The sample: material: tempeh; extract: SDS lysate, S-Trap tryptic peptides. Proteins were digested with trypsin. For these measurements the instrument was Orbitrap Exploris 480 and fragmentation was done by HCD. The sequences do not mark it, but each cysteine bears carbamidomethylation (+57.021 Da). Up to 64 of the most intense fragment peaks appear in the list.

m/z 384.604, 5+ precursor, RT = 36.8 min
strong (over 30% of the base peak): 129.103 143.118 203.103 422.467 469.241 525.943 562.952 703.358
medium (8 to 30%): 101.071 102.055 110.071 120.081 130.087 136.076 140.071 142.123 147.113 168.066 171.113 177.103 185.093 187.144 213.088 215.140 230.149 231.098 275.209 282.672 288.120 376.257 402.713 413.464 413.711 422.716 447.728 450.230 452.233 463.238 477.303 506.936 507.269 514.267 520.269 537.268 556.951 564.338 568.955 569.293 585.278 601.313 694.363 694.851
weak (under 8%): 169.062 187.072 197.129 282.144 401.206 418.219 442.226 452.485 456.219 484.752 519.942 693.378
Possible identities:
#1 LTEGLGFKHDQESTTKK: almost certain
Modified residues: none
Chemical formula: C83H135N23O29
Calculated mass: 1917.9796 Da
Explained intensity: 52%
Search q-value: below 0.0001
Precursor neutral mass: 1917.984 Da
Order taken from the database: L1-T2, H9-Q11
Annotation: immonium Q = 101.07; immonium E = 102.06; immonium H = 110.07; immonium F = 120.08; y1-H2O = 129.10; y1-NH3 = 130.09; y1 = 147.11; a2 = 187.14; b2-H2O = 197.13; b2 = 215.14; y4-H2O^2+ = 230.15; y2 = 275.21; y5^2+ = 282.67; internal-TEG = 288.12; y3 = 376.26; b4 = 401.21; y7-NH3^2+ = 402.71; y11^3+ = 450.23; y12^3+ = 469.24; y4 = 477.30; y13^3+ = 506.94; y13^3+ isotope = 507.27; y14^3+ = 525.94; y9^2+ = 537.27; y5 = 564.34; y15^3+ = 568.96; y10^2+ = 601.31; y6 = 693.38; y12-NH3^2+ = 694.85; y12^2+ = 703.36